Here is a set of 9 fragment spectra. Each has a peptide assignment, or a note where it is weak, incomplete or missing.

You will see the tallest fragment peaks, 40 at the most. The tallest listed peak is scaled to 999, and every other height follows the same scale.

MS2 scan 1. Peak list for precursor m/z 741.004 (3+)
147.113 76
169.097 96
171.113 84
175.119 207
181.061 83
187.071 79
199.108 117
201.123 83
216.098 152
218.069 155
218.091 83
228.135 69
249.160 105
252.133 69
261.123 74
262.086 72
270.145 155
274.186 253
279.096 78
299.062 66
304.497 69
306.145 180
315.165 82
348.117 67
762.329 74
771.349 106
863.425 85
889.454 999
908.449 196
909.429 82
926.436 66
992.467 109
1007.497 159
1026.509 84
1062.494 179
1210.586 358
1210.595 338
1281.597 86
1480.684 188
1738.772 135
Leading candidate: AAYLNM[Oxidation]SEDPSHPSMALNTR (confidence 90%)
Fragment matches: y1 (175.119); b3 (306.145); y14++ (771.349); y8 (889.454); y9 (1026.509); y11 (1210.595); y16-CH4SO (1738.772)

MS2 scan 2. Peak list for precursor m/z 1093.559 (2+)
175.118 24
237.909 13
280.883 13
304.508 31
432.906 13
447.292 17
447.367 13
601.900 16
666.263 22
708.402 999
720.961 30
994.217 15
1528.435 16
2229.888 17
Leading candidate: QRPVLNFESGHTNNVFQAK (confidence 60%)
Fragment matches: b6 (708.402)

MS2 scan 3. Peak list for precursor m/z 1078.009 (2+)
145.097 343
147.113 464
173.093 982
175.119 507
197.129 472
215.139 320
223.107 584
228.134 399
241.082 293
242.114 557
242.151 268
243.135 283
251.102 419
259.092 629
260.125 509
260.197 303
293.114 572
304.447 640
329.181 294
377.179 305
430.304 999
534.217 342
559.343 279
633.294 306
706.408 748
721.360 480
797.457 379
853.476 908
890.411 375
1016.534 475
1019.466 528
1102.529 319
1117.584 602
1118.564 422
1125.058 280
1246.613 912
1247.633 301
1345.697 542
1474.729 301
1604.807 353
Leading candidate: TASYEEEVETYFFEGLLK (confidence 99%)
Fragment matches: a2 (145.097); y1 (147.113); b2 (173.093); internal-SY-CO (223.107); internal-EE-H2O (241.082); b3-H2O (242.114); internal-SY (251.102); internal-EE (259.092); b3 (260.125); y2 (260.197); internal-YE (293.114); y4 (430.304); b5-H2O (534.217); y5 (559.343); y6 (706.408); y7 (853.476); y8 (1016.534); y9 (1117.584); y10 (1246.613); y11 (1345.697); y12 (1474.729)

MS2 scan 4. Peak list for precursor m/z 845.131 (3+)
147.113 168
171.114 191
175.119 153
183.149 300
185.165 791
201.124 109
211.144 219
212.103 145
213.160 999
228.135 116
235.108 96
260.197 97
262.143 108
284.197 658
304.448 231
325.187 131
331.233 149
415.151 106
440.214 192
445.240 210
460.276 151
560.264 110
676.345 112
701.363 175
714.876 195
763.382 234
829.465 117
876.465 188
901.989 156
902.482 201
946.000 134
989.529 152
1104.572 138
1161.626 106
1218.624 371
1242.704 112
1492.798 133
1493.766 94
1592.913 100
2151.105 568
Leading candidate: LVAVGGFSPNVNHGELLNAAIEALK (confidence 90%)
Fragment matches: y1 (147.113); internal-VA (171.114); a2 (185.165); internal-PN (212.103); b2 (213.160); internal-LN (228.135); internal-FS (235.108); y2 (260.197); b3 (284.197); y3 (331.233); y4 (460.276); y17++ (901.989); y14 (1492.798); y21 (2151.105)

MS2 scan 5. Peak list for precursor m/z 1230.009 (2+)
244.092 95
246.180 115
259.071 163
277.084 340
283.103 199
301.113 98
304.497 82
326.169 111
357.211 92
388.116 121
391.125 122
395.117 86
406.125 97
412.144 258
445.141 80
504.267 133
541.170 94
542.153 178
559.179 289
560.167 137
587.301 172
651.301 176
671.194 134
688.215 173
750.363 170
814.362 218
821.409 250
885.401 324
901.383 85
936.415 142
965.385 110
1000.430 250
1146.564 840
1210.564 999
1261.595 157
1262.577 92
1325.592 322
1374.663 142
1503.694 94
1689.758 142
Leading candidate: EGNEM[Oxidation]EGEELDPLDAYM[Oxidation]EEVK (confidence 90%)
Fragment matches: internal-NE (244.092); y2 (246.180); internal-EM[Oxidation] (277.084); b3-H2O (283.103); b3 (301.113); internal-LDP (326.169); y3-H2O (357.211); internal-EM[Oxidation]E-H2O (388.116); internal-NEM[Oxidation] (391.125); internal-EM[Oxidation]E (406.125); b4-H2O (412.144); y4 (504.267); b5-H2O (559.179); b5-NH3 (560.167); y5-CH4SO (587.301); y5 (651.301); b6-H2O (688.215); y6-CH4SO (750.363); y6 (814.362); y7 (885.401); y8 (1000.430); y10-CH4SO (1146.564); y10 (1210.564); y11-CH4SO (1261.595); y11 (1325.592)

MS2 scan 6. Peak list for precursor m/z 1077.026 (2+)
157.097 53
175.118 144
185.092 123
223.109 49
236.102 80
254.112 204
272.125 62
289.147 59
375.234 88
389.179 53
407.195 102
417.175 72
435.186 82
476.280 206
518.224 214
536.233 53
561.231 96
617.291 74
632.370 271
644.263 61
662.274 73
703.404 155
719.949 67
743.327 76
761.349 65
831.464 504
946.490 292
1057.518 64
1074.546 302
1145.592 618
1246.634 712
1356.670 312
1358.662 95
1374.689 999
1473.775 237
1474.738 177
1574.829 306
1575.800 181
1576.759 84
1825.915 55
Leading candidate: GSPSSYTVQTAQDQAGVTSIR (confidence 99%)
Fragment matches: internal-GV (157.097); y1 (175.118); internal-SP (185.092); internal-SPS-H2O (254.112); internal-SPS (272.125); y3 (375.234); internal-PSSY (435.186); y4 (476.280); internal-PSSYT (536.233); b6-H2O (561.231); y6 (632.370); b7-H2O (662.274); y7 (703.404); b8-H2O (761.349); y8 (831.464); y9 (946.490); y10-NH3 (1057.518); y10 (1074.546); y11 (1145.592); y12 (1246.634); y13-H2O (1356.670); y13 (1374.689); y14 (1473.775)

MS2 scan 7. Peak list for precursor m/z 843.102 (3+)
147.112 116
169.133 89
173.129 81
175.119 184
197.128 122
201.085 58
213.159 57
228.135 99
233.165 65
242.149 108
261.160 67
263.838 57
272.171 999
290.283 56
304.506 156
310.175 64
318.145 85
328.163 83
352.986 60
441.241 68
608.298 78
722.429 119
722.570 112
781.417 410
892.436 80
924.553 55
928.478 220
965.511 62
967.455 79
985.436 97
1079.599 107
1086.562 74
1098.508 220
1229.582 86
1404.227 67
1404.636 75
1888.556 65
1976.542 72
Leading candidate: VLGPEDDLAGMFLQIFPLSPDPR (confidence 90%)
Fragment matches: y1 (175.119); b2 (213.159); internal-FL-CO (233.165); internal-LQ (242.149); internal-FL (261.160); y2 (272.171); y7 (781.417); b9-H2O (892.436); y8 (928.478); b10 (967.455); b11 (1098.508)

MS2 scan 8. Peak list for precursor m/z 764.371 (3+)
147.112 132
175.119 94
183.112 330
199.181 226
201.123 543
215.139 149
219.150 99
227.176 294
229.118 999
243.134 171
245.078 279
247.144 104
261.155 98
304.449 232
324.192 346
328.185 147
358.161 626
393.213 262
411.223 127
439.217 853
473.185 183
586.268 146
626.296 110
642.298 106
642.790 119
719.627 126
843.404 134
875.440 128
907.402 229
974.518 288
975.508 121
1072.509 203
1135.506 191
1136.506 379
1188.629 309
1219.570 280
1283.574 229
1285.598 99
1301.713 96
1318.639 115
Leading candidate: [Gln->pyro-Glu]-QVLDLEDLVFTQGSHFM[Oxidation]ANK (confidence 90%)
Fragment matches: y1 (147.112); a2 (183.112); y2 (261.155); b3 (324.192); internal-VLD (328.185); internal-DLE (358.161); a4 (411.223); b4 (439.217); internal-DLED (473.185); y5 (626.296); y11++ (642.298); y8-CH4SO (843.404); y8 (907.402); y10-CH4SO (1072.509); y10 (1136.506); y11 (1283.574)

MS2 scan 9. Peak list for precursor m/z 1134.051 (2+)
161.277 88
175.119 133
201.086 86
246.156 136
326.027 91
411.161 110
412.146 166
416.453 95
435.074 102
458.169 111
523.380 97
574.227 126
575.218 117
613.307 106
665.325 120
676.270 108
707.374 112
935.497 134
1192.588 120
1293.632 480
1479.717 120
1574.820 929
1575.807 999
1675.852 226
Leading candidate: EAGGNYTPALTEQEVYAQVAR (confidence 90%)
Fragment matches: y1 (175.119); b2 (201.086); y2 (246.156); b5-H2O (411.161); b5-NH3 (412.146); b6-H2O (574.227); b6-NH3 (575.218); b7-NH3 (676.270); y6 (707.374); y8 (935.497); y10 (1192.588); y11 (1293.632); y14 (1574.820); y15 (1675.852)

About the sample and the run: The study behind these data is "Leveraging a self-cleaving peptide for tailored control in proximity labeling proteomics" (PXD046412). Sample species: Homo sapiens. The study tests a T2A self-cleaving peptide and a non-cleavable mutant as matched controls for TurboID proximity labeling, so that the protein of interest is present in both experimental and control setups. It is applied to find interactors of the glucocorticoid receptor and the SARS-CoV-2 nucleocapsid and NSP7 proteins in doxycycline-inducible human cells. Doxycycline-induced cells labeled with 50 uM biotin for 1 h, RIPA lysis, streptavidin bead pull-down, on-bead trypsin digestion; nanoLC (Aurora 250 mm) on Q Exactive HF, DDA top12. For digestion, trypsin was used. The mass spectrometer used for acquisition was Q Exactive HF. The peak lists were processed by MaxQuant, which moves fragments of known charge to their 1+ m/z.